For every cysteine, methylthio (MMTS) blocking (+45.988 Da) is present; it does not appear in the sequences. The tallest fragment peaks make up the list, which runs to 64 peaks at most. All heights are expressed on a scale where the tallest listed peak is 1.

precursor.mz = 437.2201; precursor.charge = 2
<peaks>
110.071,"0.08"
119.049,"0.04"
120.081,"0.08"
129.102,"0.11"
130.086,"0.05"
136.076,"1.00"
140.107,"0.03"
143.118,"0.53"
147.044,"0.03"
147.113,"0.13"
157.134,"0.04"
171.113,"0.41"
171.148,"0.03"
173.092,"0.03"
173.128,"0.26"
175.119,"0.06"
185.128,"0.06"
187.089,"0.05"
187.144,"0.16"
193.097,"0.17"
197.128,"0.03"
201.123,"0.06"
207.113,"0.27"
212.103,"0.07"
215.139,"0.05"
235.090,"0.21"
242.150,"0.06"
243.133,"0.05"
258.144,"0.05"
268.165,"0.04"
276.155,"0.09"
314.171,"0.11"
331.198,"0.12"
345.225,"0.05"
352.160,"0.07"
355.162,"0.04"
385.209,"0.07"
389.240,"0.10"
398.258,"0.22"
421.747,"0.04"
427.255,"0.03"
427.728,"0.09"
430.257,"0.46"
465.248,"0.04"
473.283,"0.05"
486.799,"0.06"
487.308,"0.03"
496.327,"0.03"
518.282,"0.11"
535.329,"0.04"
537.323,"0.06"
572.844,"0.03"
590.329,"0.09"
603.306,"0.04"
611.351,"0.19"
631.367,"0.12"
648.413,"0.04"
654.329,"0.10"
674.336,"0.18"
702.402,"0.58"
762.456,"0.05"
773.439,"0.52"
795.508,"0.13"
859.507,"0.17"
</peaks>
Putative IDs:
#1 CIDVHLK (prob. 90%)
Mods: only the fixed ones
Theoretical neutral mass: 872.4248 Da
Error: +0.9 ppm
Matched intensity: 10%
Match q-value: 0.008
Organism: Rattus norvegicus
Measured neutral mass: 872.426 Da
Residues whose order the peaks leave open: C1-I2, V4-L6
Fragment ions:
110.071 H immonium
129.102 y1-H2O
130.086 y1-NH3
147.113 y1
235.090 a2
355.162 b6-H2O++
496.327 y4
611.351 y5

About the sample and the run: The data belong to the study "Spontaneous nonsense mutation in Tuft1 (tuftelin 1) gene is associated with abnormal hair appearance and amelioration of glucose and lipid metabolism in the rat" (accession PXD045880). The sample was obtained from Rattus norvegicus. The sample: strain: BXH6 recombinant inbred; material: liver; genotype: Tuft1 nonsense mutant. The protein sample was treated with trypsin for digestion. Instrument: Orbitrap Exploris 480, HCD.